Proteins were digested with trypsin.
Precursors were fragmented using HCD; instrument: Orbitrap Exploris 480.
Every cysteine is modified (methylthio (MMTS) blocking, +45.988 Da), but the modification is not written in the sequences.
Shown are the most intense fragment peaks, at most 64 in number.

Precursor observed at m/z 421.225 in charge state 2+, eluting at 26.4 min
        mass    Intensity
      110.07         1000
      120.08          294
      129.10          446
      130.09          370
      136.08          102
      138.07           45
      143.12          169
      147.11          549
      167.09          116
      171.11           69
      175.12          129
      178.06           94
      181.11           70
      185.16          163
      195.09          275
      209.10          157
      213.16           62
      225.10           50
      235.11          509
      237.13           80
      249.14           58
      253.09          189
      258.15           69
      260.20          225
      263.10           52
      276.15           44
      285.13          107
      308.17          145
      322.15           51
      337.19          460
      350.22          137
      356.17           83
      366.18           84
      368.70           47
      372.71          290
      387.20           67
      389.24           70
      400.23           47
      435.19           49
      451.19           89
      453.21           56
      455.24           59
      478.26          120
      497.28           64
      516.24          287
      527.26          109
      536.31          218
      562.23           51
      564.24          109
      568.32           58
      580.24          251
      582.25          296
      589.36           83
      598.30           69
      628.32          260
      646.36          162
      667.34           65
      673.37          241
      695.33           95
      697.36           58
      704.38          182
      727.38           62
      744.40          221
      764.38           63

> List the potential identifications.
HDLSELK (0.99)

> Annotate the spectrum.
immonium H: 110.07
y1-H2O: 129.10
y1-NH3: 130.09
y1: 147.11
a2: 225.10
b2: 253.09
y2: 260.20
b3: 366.18
y3: 389.24
b4-H2O: 435.19
b4: 453.21
b5-H2O: 564.24
b5: 582.25
y5: 589.36
a6: 667.34
b6: 695.33
y6: 704.38

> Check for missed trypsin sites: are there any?
Missed cleavages: none.

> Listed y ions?
y1, y2, y3, y5 and y6.